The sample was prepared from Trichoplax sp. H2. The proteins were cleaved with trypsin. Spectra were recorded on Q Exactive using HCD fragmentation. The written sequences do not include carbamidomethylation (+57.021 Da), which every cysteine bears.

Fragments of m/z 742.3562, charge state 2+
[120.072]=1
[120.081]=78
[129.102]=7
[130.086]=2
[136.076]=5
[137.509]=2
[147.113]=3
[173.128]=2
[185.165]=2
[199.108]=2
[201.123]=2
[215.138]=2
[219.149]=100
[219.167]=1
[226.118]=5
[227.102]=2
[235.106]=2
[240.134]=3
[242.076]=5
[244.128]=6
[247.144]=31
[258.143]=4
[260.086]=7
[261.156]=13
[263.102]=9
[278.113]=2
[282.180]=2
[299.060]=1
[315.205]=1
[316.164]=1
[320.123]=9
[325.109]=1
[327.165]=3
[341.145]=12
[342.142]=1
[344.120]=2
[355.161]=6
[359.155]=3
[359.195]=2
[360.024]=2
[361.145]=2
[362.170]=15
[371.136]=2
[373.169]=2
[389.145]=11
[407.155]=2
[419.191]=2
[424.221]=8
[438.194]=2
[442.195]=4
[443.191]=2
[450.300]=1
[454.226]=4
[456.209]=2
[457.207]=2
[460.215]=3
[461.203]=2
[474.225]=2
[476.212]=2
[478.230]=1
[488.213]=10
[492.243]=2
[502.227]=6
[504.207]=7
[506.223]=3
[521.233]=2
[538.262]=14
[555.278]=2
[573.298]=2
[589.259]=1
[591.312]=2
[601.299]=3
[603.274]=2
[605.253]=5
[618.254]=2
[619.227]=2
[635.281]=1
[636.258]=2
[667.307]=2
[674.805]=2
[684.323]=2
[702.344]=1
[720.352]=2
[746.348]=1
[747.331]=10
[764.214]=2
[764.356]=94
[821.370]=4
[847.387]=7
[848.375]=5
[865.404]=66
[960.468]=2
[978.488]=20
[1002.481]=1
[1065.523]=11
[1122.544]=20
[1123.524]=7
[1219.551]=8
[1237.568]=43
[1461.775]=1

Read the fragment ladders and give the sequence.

A precursor at m/z 742.3562 with charge 2+ means a neutral mass of 1482.698 Da.

Reading the y ions from the C-terminus, with water plus a proton (19.018) as the start:
y1 147.113: +128.095 = K
y2 261.156: +114.043 = N
y3 424.221: +163.065 = Y
y4 538.262: +114.041 = N
y5 667.307: +129.045 = E
y6 764.356: +97.049 = P
y7 865.404: +101.048 = T
y8 978.488: +113.084 = L/I
y9 1065.523: +87.035 = S
y10 1122.544: +57.021 = G
y11 1237.568: +115.024 = D
Intact peptide (MH+) less the final y ion: 246.14 = a gap (could be F + V, in either order)

In the b series, reading runs from the N-terminus and begins at a proton (1.007):
b2 247.144: +246.137 = a gap (could be F + V, in either order)
b3 362.170: +115.026 = D
b4 419.191: +57.021 = G
b5 506.223: +87.032 = S
b7 720.352: +214.129 = a gap (could be L/I + T, in either order)

So far the sequence reads {246.137}DGSLTPENYNK, with masses in place of the unread parts. Mass does not tell L from I, so L stands for either.

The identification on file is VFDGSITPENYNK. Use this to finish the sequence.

- VF: calculated 246.137, observed 246.137
Total: 1482.699 Da calculated, 1482.698 Da from the precursor.

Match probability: 0.99
Annotated peaks: 219.149 = a2; 764.356 = y6; 120.081 = Imm-F; 865.404 = y7; 1237.568 = y11; 247.144 = b2; 1122.544 = y10; 978.488 = y8; 362.170 = b3; 538.262 = y4; 261.156 = y2; 341.145 = internal PEN; 1065.523 = y9; 389.145 = internal ENY-H2O; 747.331 = y6-NH3; 488.213 = b5-H2O; 320.123 = internal FDG; 263.102 = internal FD; 424.221 = y3; 1219.551 = y11-H2O; 129.102 = y1-H2O; 260.086 = internal DGS; 504.207 = internal PENY; 847.387 = y7-H2O; 244.128 = y2-NH3; 136.076 = Imm-Y; 848.375 = y7-NH3; 242.076 = internal DGS-H2O; 258.143 = internal GSI; 442.195 = internal TPEN; 601.299 = b6-H2O; 147.113 = y1; 506.223 = b5; 240.134 = internal GSI-H2O; 407.155 = internal ENY; 373.169 = internal DGSI; 173.128 = internal SI-CO; 235.106 = internal FD-CO; 278.113 = internal NY; 720.352 = b7; 667.307 = y5; 521.233 = y4-NH3; 227.102 = internal PE; 199.108 = internal TP; 419.191 = b4; 215.138 = internal IT; 201.123 = internal SI; 618.254 = internal PENYN; 130.086 = y1-NH3; 960.468 = y8-H2O; 478.230 = a5; 702.344 = b7-H2O; 746.348 = y6-H2O